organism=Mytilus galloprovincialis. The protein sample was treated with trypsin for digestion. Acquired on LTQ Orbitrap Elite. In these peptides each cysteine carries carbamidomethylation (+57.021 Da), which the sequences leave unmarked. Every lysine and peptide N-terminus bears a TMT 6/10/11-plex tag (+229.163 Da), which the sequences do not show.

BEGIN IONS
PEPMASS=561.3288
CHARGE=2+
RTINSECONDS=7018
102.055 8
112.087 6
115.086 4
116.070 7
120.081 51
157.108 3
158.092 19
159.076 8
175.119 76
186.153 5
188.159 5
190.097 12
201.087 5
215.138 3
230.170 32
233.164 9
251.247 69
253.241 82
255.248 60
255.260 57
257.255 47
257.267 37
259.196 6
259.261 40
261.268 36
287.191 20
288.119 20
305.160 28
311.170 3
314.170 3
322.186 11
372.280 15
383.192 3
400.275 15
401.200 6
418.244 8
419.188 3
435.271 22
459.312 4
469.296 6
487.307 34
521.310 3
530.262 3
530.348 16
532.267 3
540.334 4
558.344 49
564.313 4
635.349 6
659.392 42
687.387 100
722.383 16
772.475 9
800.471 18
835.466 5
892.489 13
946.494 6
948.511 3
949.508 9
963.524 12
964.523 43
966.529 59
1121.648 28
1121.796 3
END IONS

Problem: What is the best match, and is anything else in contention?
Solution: GISAELFR
Estimated confidence: almost certain

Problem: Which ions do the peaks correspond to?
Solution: 102.055: immonium E, 112.087: immonium R-NH3, 120.081: immonium F, 157.108: y1-H2O, 158.092: y1-NH3, 175.119: y1, 230.170: whole tag, 259.196: a1, 287.191: b1, 288.119: internal-SAE, 305.160: y2-NH3, 314.170: internal-AEL, 322.186: y2, 372.280: a2, 400.275: b2, 401.200: internal-ISAE, 435.271: y3, 459.312: a3, 469.296: b3-H2O, 487.307: b3, 530.348: a4, 540.334: b4-H2O, 558.344: b4, 564.313: y4, 635.349: y5, 659.392: a5, 687.387: b5, 722.383: y6, 772.475: a6, 800.471: b6, 835.466: y7, 1121.648: precursor

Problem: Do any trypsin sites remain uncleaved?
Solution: No site was missed.

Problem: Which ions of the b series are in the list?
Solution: b1, b2, b3, b4, b5 and b6.

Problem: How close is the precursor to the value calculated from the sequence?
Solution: Error in ppm: -1.2 (calculated m/z 561.3295).

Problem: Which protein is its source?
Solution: VWFD domain-containing protein (MGAL_10B092382A, A0A8B6HNF8), residues 2230 to 2237 (not unique: other genes encoding it, 1).